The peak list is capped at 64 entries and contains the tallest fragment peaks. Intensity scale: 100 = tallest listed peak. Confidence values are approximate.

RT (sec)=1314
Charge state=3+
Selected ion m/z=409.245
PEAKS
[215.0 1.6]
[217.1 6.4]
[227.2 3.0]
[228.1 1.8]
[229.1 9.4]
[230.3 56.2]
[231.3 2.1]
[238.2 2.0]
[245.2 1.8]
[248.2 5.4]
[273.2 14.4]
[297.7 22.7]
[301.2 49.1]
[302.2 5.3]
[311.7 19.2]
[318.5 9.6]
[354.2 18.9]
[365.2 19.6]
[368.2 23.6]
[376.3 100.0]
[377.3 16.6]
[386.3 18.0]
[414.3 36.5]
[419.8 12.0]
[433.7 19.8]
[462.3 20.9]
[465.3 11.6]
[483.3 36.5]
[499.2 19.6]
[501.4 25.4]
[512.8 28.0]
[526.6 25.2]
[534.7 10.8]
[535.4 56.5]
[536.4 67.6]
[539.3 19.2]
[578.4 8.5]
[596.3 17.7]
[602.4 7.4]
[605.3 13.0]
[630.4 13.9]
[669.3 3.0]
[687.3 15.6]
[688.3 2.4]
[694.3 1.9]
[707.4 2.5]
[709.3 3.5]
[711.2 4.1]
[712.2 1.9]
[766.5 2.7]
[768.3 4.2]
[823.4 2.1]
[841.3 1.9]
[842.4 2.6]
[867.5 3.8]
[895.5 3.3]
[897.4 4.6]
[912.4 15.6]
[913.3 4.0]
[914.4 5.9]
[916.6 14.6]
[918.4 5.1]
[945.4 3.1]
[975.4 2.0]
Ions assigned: 376.3 = y1+ +K[+229.1629] | 539.3 = y2+ +Y | 596.3 = y3+ +G | 301.2 = b1+ +[+229.1629]-A | 414.3 = b2+ +I | 501.4 = b3+ +S | 630.4 = b4+ +E | 687.3 = b5+ +G | 578.4 = y3-H2O+ | 707.4 = y4-H2O+ | 354.2 = y4-H2O++ | 483.3 = b3-H2O+ | 273.2 = a1+ | 386.3 = a2+ | 377.3 = y1+ isotope | 688.3 = b5+ isotope
Best match: [+229.1629]-AISEGYK[+229.1629]
P(correct): 99%
Mods: a TMT 6/10/11-plex tag on the N-terminus and a TMT 6/10/11-plex tag on K7
Calculated monoisotopic mass: 1224.7120 Da
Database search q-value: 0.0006
Organism: Mus musculus

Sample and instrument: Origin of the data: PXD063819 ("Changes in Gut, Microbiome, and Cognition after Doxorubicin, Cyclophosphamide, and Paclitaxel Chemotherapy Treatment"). Biological source: Mus musculus. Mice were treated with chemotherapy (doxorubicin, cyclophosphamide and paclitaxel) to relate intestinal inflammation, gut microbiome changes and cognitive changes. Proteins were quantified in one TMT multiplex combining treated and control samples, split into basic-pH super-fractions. The protein sample was treated with trypsin for digestion. Instrument | Orbitrap Eclipse. Fragment m/z values are accurate only to about 0.5.